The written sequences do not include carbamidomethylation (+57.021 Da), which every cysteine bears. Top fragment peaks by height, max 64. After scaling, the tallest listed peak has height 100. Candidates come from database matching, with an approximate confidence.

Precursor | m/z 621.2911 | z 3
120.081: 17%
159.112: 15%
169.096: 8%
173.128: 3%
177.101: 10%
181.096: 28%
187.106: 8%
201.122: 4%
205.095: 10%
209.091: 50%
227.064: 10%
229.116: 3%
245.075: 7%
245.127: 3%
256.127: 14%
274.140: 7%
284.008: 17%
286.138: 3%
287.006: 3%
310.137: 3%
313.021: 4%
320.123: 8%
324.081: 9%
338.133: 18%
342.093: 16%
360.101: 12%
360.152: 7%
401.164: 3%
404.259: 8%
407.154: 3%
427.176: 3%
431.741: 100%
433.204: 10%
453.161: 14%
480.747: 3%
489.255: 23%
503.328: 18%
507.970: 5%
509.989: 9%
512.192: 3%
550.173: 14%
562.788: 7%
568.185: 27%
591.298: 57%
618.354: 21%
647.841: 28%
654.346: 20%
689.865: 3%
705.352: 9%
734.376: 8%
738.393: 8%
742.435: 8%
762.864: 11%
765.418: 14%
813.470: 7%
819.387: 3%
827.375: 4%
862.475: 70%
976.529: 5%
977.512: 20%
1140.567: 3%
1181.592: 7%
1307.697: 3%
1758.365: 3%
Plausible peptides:
1) [Gln->pyro-Glu]-QPEDDLGFDPFDVTRK (99%)
Elemental formula: C83H120N20O29 | Bond coverage: 12 of 15 | Protein's organism: Homo sapiens | Neutral mass: 1860.851 Da | Residues whose order the peaks leave open: Q1-P2, T14-K16
Interpreted peaks: 431.741 y7(2+), 862.475 y7, 591.298 y10(2+), 209.091 b2, 647.841 y11(2+), 181.096 a2, 568.185 b5, 489.255 y8(2+), 618.354 y5, 338.133 b3, 503.328 y4, 120.081 F immonium, 342.093 int(EDD-H2O), 765.418 y6, 453.161 b4, 550.173 b5-H2O, 360.101 int(EDD), 762.864 y13(2+), 177.101 int(GF-CO), 205.095 int(GF), 433.204 int(DLGF), 227.064 int(ED-H2O), 705.352 y12(2+), 320.123 b3-H2O, 404.259 y3, 245.075 int(ED), 562.788 y9(2+), 1181.592 y10, 360.152 int(FDP), 201.122 int(VT), 401.164 int(DDLG), 480.747 y8-NH3(2+), 173.128 int(VT-CO), 245.127 int(PF), 286.138 int(DLG), 310.137 a3, 229.116 int(DL)

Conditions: The sample material stems from Homo sapiens. Proteins were proteolysed with trypsin. Fragmentation was carried out by HCD.